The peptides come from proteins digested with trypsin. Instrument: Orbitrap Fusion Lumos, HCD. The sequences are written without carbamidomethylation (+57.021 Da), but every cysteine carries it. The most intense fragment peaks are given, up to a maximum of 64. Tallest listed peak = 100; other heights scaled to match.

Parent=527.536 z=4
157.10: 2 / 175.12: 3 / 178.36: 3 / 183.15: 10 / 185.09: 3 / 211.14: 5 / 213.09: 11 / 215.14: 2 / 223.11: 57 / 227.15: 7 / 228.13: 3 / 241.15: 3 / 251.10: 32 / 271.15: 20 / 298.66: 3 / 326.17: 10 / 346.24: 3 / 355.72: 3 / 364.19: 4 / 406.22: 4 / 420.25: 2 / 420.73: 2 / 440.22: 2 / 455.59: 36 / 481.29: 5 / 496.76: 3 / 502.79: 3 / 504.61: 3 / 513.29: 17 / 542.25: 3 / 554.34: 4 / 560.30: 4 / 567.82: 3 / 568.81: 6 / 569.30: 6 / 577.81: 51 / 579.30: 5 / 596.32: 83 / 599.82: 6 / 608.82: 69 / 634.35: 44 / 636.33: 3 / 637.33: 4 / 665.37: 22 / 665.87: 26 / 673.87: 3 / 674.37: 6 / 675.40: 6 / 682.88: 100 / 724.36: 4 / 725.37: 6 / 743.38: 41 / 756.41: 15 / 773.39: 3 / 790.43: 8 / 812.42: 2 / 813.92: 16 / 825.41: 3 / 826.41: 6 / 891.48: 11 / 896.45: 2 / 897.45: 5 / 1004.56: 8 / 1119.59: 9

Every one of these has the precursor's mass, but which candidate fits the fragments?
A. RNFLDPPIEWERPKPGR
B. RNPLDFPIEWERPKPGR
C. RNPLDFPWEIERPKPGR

RNPLDFPIEWERPKPGR, candidate B.

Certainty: confident
Fragment annotation:
y1	175.12
internal PL-CO	183.15
internal PL	211.14
b4++	241.15
b2	271.15
b5++	298.66
internal PLD	326.17
y6++	355.72
y7++	420.25
b7++	420.73
y11+++	455.59
b4	481.29
y12+++	504.61
y8++	513.29
y5	554.34
y9-H2O++	568.81
y9-NH3++	569.30
y9++	577.81
b5	596.32
y10++	634.35
y11-H2O++	673.87
y11-NH3++	674.37
y11++	682.88
b6-H2O	725.37
b6	743.38
y12++	756.41
y13++	813.92